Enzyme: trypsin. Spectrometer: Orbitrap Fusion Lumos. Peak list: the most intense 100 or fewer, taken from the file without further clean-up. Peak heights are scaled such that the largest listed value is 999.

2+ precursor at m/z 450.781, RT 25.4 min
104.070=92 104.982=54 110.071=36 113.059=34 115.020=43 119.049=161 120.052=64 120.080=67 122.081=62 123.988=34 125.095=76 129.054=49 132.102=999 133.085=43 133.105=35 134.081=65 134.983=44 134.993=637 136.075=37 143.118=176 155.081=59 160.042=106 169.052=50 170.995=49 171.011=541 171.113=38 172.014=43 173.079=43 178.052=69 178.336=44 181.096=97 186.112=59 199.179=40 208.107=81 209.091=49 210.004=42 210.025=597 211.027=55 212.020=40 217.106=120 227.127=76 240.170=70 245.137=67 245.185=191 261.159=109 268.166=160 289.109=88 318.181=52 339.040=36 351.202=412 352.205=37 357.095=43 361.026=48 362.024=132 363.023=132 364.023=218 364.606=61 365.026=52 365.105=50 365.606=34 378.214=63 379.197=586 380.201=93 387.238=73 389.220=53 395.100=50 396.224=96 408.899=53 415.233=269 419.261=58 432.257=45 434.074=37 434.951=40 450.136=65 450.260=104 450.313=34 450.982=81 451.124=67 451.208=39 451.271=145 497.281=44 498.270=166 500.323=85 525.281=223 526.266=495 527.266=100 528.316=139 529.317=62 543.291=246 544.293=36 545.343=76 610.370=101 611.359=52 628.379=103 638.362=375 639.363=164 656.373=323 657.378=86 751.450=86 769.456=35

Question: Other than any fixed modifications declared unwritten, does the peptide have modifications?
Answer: No, there is none to report.

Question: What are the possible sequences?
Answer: QPGIFLIL 95%

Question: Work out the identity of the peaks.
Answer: 120.080 immonium F | 132.102 y1 | 133.105 y1 13C | 208.107 b2-18 | 209.091 b2-17 | 245.185 y2 | 268.166 internal PGI | 318.181 internal GIF | 378.214 b4-18 | 379.197 b4-17 | 380.201 b4-17 13C | 396.224 b4 | 415.233 internal PGIF | 525.281 b5-18 | 526.266 b5-17 | 527.266 b5-17 13C | 528.316 internal PGIFL | 529.317 internal PGIFL 13C | 543.291 b5 | 544.293 b5 13C | 628.379 a6 | 638.362 b6-18 | 639.363 b6-18 13C | 656.373 b6 | 657.378 b6 13C | 751.450 b7-18 | 769.456 b7

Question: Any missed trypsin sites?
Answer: Count: 0.

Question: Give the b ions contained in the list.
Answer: b4, b5, b6 and b7.